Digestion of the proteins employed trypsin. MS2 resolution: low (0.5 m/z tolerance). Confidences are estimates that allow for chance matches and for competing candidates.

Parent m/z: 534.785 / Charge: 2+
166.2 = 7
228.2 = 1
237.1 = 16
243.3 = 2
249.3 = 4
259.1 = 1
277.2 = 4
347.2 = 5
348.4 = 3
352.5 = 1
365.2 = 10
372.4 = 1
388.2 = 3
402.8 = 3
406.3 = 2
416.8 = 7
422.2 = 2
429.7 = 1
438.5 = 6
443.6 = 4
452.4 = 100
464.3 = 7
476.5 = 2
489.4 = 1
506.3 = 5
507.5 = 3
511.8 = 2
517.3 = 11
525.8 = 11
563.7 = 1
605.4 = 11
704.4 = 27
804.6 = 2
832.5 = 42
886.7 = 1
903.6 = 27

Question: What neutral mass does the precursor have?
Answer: Applying (m/z − 1.00728) × 2 yields 1067.555 Da.

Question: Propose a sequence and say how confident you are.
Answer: RWYVVQAF
Certainty: confident

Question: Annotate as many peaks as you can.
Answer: 166.2 y1; 237.1 y2; 365.2 y3; 464.3 y4; 506.3 b3; 605.4 b4; 704.4 b5; 832.5 b6; 416.8 b6 2+; 903.6 b7; 452.4 b7 2+; 347.2 y3-H2O; 525.8 prec-H2O 2+